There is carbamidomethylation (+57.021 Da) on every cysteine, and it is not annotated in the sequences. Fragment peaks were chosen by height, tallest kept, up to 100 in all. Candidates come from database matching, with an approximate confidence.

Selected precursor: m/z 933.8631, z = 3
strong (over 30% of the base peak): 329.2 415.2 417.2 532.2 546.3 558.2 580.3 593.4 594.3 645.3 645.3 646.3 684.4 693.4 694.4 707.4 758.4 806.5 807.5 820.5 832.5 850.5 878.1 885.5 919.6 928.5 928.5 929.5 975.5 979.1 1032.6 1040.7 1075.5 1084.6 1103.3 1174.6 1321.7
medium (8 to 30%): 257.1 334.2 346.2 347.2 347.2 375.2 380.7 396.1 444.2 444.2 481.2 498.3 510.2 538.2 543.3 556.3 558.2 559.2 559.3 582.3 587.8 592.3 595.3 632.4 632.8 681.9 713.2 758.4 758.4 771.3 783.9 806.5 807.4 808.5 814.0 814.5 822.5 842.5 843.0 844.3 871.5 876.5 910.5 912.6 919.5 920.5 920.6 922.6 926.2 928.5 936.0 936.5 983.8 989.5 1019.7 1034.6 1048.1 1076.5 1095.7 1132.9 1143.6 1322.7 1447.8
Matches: {"VFVYALILIFVSLFVFGLLSNDPGR": 0.99}
Modifications: none; Elemental formula: C139H211N29O32; Precursor mass error: -3.6 ppm; Intensity explained: 31%; Backbone bonds with an ion: 16 of 24; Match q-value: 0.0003; Protein match: Photosystem II reaction center protein I (psbI, P30395)
What each peak is: 329.2 (y3) | 444.2 (y4) | 558.2 (y5) | 645.3 (y6) | 758.4 (y7) | 871.5 (y8) | 928.5 (y9) | 1075.5 (y10) | 538.2 (y10^2) | 1174.6 (y11) | 587.8 (y11^2) | 1321.7 (y12) | 346.2 (b3) | 580.3 (b5) | 693.4 (b6) | 806.5 (b7) | 919.6 (b8) | 1032.6 (b9) | 814.0 (b14^2) | 936.5 (b16^2) | 910.5 (y9-H2O) | 481.2 (a4) | 694.4 (b6+i) | 920.5 (b8+i) | 1076.5 (y10+i) | 1322.7 (y12+i)

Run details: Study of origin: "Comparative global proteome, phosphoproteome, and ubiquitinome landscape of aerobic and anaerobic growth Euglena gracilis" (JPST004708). Taxonomy: Euglena gracilis. Conditions of this sample: strain: NIES-48; material: cells; treatment: anaerobic (sealed, dark, no shaking, 2 days); medium: nitrogen-free modified Cramer-Myers medium pH 3.5; extract: K-epsilon-GG ubiquitin remnant peptide enrichment; method: timsTOF HT, 60 min gradient, DDA. Peptides were generated by digestion with trypsin. Fragment m/z values are accurate only to about 0.5.